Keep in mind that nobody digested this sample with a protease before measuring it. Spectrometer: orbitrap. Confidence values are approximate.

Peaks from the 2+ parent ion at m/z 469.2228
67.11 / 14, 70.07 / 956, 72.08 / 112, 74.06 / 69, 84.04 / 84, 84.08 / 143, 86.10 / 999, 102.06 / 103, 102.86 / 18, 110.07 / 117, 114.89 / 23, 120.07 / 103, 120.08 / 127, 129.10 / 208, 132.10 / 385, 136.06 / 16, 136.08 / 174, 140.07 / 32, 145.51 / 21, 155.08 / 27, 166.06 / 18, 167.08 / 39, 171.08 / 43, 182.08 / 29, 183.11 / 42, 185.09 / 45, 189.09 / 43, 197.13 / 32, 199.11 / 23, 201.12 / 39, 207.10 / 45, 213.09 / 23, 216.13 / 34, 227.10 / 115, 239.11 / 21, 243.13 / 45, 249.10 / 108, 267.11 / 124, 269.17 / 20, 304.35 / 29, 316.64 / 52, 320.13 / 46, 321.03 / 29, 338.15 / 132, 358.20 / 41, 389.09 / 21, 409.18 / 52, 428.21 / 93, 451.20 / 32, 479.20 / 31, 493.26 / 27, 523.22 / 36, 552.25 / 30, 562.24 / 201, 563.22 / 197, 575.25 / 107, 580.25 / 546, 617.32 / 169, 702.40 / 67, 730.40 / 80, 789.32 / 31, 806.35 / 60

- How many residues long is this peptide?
  The peptide is 9 residues long.

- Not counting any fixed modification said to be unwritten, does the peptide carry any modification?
  The answer is no.

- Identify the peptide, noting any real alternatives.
  EHAANGPEL (0.99)

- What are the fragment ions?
  132.10 is y1, 358.20 is y3, 267.11 is b2, 338.15 is b3, 409.18 is b4, 523.22 is b5, 580.25 is b6, 806.35 is b8, 243.13 is y2-H2O, 249.10 is b2-H2O, 320.13 is b3-H2O, 562.24 is b6-H2O, 563.22 is b6-NH3, 789.32 is b8-NH3, 102.06 is a1, 239.11 is a2, 155.08 is internal-GP, 199.11 is internal-PE-CO, 227.10 is internal-PE, 70.07 is immonium P, 84.04 is immonium E-H2O, 86.10 is immonium L/I, 110.07 is immonium H

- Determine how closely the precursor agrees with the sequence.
  The error is +1.0 ppm, given a calculated m/z of 469.2223.